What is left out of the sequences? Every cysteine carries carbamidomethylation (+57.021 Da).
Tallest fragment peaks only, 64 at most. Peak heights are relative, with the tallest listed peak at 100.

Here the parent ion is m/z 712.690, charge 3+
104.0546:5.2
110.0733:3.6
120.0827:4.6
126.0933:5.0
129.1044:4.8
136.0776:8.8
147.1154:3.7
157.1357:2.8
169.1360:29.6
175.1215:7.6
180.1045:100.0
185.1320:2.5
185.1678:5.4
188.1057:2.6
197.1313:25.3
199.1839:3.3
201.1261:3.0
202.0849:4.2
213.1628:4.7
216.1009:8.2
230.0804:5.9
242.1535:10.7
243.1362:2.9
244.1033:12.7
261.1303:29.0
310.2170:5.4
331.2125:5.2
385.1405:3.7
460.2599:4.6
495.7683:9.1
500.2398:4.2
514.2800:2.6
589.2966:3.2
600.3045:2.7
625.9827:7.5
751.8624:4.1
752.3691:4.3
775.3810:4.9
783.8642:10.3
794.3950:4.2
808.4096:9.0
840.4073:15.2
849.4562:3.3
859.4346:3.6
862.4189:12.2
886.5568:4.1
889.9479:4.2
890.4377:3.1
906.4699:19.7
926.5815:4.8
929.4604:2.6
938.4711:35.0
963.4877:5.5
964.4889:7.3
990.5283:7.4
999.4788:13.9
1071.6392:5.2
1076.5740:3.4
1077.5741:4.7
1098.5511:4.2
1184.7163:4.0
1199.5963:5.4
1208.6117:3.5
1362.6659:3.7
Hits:
* LM(+15.99)PVLGM(+15.99)YTVHSWEEGVR [99%]
Modified residues: oxidation on M2 and oxidation on M7; Formula: C95H146N24O28S2; Matched intensity: 47%; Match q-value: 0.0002; Protein match: Acetaldehyde dehydrogenase (BTBSAS_20015, A0A1D2LUF8); Location: 340-357; Organism: Brochothrix thermosphacta; Measured neutral mass: 2135.048 Da; Stretches of unproven order: L1-M2, G6-M7, G16-V17
Marked peaks:
mz,ion
104.0546,immonium M
110.0733,immonium H
136.0776,immonium Y
175.1215,y(1)
197.1313,b(2)-CH4SO
261.1303,b(2)
310.2170,PVL internal
331.2125,y(3)
460.2599,y(4)
500.2398,y(8)(2+)
514.2800,PVLGM(+15.99) internal
589.2966,y(5)
600.3045,y(10)(2+)
625.9827,y(16)(3+)
751.8624,y(13)-CH4SO(2+)
752.3691,y(13)-CH4SO(2+)+i
775.3810,y(6)
783.8642,y(13)(2+)
808.4096,y(14)-CH4SO(2+)
840.4073,y(14)(2+)
862.4189,y(7)
889.9479,y(15)(2+)
906.4699,y(16)-CH4SO(2+)
929.4604,y(16)-H2O(2+)
938.4711,y(16)(2+)
999.4788,y(8)
1098.5511,y(9)
1199.5963,y(10)
1362.6659,y(11)

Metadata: Recorded for this sample: material: bacterial cells; medium: meat simulation medium; time: exponential growth phase. Proteins were digested with trypsin. Instrument: Q Exactive HF-X, HCD.